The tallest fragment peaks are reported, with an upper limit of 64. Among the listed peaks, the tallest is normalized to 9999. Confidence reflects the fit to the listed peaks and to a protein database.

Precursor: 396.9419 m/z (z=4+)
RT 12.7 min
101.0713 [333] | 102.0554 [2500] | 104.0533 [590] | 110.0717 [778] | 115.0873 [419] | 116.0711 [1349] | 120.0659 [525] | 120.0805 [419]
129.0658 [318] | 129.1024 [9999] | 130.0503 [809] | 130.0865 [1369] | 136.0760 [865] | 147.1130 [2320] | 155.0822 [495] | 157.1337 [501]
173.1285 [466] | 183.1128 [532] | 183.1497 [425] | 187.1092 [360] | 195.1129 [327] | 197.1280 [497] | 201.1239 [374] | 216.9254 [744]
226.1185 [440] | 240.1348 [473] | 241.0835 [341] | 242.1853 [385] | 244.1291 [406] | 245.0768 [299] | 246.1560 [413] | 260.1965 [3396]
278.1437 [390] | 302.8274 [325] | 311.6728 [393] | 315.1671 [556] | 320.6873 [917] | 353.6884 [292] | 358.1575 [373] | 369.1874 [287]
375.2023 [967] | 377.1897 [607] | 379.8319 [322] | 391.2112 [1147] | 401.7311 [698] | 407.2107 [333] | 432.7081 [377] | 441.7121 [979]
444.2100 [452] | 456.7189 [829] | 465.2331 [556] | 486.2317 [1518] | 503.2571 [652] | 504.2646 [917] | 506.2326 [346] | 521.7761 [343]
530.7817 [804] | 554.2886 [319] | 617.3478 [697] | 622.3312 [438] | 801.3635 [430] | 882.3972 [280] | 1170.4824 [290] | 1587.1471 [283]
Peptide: KVQHEMEEAQERA (confidence 99%)
Modifications: none
Molecular formula: C64H105N21O24S
Calculated monoisotopic mass: 1583.7362 Da
Bonds covered: 7 of 12
Order not shown by the fragments: K1-E5, R12-A13
Fragment matches: [(101.07, "imm. Q"), (102.06, "imm. E"), (104.05, "imm. M"), (110.07, "imm. H"), (246.16, "y2"), (311.67, "b5^2"), (375.20, "y3"), (377.19, "b6^2"), (432.71, "b7-H2O^2"), (441.71, "b7^2"), (486.23, "y4-NH3"), (503.26, "y4"), (506.23, "b8^2"), (622.33, "b5")]

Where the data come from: The sample comes from Siniperca chuatsi. Experimental condition: material: fermented fish (Chouguiyu); treatment: spontaneous fermentation; time: 8 days fermentation; extract: peptide extract (0.01 M HCl, ethanol deproteinised). Protease treatment was omitted before the peptides were measured. The instrument was Q Exactive HF, and the fragmentation method was HCD.